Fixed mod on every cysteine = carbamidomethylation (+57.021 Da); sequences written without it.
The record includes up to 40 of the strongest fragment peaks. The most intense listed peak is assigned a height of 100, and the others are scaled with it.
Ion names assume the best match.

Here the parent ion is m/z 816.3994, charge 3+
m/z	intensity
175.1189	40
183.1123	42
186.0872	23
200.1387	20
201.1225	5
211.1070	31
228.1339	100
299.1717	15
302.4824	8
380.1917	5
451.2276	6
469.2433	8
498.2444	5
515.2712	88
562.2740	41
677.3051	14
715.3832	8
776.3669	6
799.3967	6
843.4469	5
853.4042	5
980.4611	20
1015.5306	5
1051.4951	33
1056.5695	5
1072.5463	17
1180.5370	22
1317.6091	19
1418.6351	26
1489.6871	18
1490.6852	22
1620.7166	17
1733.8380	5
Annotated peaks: 175.1189 is y1, 183.1123 is internal-TV-H2O, 186.0872 is internal-NA, 200.1387 is a2, 201.1225 is internal-TV, 211.1070 is b2-NH3, 228.1339 is b2, 299.1717 is b3, 562.2740 is y4, 677.3051 is y5, 776.3669 is y6, 980.4611 is y8, 1051.4951 is y9, 1180.5370 is y10, 1317.6091 is y11, 1418.6351 is y12, 1489.6871 is y13, 1490.6852 is y13 isotope, 1620.7166 is y14, 1733.8380 is y15
ID: INAGGTTVLMATHEAGFVDQMQR (0.99)
Modified residues: none; Formula: C103H167N31O34S2; Calculated mass: 2446.1733 Da; Error: +1.2 ppm; Explained intensity: 75%; Cleavages seen: 14 of 22; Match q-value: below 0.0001; Source protein: Cell division ATP-binding protein FtsE (ftsE, A0A4Y4B7T2); Position in protein: 184-206; Precursor neutral mass: 2446.176 Da; Order taken from the database: I1-N2, G4-V8, G16-F17, Q20-Q22

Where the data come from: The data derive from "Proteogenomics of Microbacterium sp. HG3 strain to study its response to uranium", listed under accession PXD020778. Material from Microbacterium sp. was analysed. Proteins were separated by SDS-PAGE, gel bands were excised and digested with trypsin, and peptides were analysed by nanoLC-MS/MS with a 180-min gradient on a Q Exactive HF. Sample details: strain: HG3. Proteins were subjected to digestion with trypsin. MS/MS acquired on Q Exactive HF.